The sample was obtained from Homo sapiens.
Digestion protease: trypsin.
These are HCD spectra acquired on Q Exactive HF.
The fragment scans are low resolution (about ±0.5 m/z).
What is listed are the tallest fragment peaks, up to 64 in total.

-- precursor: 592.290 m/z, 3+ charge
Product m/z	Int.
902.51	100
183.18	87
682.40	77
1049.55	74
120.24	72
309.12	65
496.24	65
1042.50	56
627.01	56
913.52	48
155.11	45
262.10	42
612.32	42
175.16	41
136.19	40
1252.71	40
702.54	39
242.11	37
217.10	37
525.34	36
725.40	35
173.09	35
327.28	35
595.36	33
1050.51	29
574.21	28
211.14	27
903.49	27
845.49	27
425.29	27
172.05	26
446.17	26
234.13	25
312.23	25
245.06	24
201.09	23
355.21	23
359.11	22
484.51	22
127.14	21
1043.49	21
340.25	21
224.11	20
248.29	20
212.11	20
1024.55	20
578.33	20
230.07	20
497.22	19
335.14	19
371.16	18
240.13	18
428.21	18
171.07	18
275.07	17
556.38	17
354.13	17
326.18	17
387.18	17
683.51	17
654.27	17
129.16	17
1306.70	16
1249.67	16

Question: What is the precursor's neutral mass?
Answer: Applying (m/z − 1.00728) × 3 yields 1773.848 Da.

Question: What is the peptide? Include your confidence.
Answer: FNC(+57.02)TPIEGMLSHQLK
Confidence in the match: high

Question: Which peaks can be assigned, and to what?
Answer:
m/z 129.16: y1-H2O
m/z 234.13: a2
m/z 242.11: y2-H2O
m/z 245.06: b2-NH3
m/z 262.10: b2
m/z 371.16: y3-NH3
m/z 525.34: y4
m/z 578.33: y10²⁺
m/z 595.36: y5-NH3
m/z 612.32: y5
m/z 627.01: y11²⁺
m/z 725.40: y6
m/z 913.52: y8
m/z 1024.55: y9-H2O
m/z 1042.50: y9
m/z 1043.49: y9 M+1
m/z 1252.71: y11

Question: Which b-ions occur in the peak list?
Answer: b2.

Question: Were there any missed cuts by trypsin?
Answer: No, none.